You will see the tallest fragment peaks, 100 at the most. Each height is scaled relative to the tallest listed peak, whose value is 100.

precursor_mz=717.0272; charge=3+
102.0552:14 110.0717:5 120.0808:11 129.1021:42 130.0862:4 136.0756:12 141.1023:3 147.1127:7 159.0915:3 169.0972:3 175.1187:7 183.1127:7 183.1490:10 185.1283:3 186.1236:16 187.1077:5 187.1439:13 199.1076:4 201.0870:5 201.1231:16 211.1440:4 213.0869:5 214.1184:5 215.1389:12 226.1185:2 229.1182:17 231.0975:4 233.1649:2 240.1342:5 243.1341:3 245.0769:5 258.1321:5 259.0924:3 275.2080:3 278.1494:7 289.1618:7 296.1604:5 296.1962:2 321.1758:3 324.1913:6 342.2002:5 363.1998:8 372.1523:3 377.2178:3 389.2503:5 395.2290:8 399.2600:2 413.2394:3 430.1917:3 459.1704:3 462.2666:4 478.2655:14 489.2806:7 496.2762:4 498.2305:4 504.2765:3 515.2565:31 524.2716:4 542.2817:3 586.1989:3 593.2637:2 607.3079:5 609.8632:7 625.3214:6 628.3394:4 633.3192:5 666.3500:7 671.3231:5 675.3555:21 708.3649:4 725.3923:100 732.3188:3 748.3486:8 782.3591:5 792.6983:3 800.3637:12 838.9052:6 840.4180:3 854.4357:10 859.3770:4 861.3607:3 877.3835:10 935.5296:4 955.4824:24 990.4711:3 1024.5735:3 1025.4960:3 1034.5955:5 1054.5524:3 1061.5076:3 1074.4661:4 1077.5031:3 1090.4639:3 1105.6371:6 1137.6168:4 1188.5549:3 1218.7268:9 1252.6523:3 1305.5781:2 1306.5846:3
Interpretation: EVIAEEEPPTVTEPLPENR [high, 99%]
Modifications: none
Elemental formula: C93H149N23O35
Error: +0.5 ppm
Intensity explained: 55%
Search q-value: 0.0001
Source protein: A-kinase anchor protein 12 (AKAP12, Q02952)
Protein positions: 940-958
Taxon: Homo sapiens
Precursor neutral mass: 2148.060 Da
Peak labels: y6+ (725.3923); y4+ (515.2565); y8+ (955.4824); y12++ (675.3555); b2+ (229.1182); a2+ (201.1231); a1+ (102.0552); b7+ (800.3637); y7+ (854.4357); internal PL-CO (183.1490); b4-H2O+ (395.2290); y6++ (363.1998); y2+ (289.1618); y1+ (175.1187); internal PPT-H2O (278.1494); y12-H2O++ (666.3500); internal PPTVTE (625.3214); b3-H2O+ (324.1913); internal AE (201.0870); internal PPT (296.1604); b3+ (342.2002); b7-H2O+ (782.3591); y4++ (258.1321); internal TE-H2O (213.0869); b6+ (671.3231); y4-NH3+ (498.2305); internal PL (211.1440); internal PPTVT (496.2762); y6-NH3+ (708.3649); y5+ (628.3394); b5-H2O+ (524.2716); internal TE (231.0975); internal PT (199.1076); b5+ (542.2817); internal EE (259.0924); y11+ (1252.6523); b4+ (413.2394); b10-H2O+ (1077.5031); internal IA (185.1283); internal AEEE (459.1704); y9+ (1054.5524)

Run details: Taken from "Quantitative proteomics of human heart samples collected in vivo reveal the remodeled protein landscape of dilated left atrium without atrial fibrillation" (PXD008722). Sample source (organism): Homo sapiens. Sample details: material: right atrium biopsy; clinical group: mitral valve regurgitation; fraction: 7. Peptides were generated by digestion with trypsin. Tandem mass spectra were obtained on Q Exactive by means of HCD fragmentation.